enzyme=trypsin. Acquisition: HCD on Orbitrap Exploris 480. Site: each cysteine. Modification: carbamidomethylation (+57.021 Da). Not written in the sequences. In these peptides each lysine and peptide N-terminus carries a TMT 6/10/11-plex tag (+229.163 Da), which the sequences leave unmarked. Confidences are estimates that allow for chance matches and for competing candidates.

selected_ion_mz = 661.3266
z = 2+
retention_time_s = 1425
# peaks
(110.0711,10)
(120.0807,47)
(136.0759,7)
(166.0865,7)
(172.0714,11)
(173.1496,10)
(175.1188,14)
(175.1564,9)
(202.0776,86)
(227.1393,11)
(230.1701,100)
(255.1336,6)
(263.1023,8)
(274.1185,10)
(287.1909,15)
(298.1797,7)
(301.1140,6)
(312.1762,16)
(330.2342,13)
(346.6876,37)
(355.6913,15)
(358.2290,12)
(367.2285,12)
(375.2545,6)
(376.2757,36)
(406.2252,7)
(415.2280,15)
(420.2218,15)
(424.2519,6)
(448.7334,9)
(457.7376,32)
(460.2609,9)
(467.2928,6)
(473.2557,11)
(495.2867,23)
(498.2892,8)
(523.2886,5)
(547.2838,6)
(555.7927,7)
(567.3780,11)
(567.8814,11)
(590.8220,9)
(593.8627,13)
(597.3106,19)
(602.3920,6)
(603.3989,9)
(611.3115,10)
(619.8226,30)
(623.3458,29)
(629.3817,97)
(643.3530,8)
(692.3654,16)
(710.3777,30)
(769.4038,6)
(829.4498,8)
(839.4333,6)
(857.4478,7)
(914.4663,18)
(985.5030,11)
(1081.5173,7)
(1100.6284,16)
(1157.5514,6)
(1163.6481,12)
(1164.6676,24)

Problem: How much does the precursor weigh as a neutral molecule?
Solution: Applying (m/z − 1.00728) × 2 yields 1320.639 Da.

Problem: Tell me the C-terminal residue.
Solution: Phenylalanine, i.e. F.

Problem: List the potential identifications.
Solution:
1) HGAQSFGAGNF (prob. 99%)

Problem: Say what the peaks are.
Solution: {"110.07": "H immonium", "120.08": "F immonium", "166.09": "y1", "230.17": "tag ion", "263.10": "y2-NH3", "346.69": "b5-H2O++", "355.69": "b5++", "367.23": "b1", "420.22": "b6-H2O++", "424.25": "b2", "448.73": "b7-H2O++", "457.74": "b7++", "467.29": "a3", "495.29": "b3", "623.35": "b4", "692.37": "b5-H2O", "710.38": "b5", "829.45": "a6", "839.43": "b6-H2O", "857.45": "b6", "914.47": "b7", "985.50": "b8"}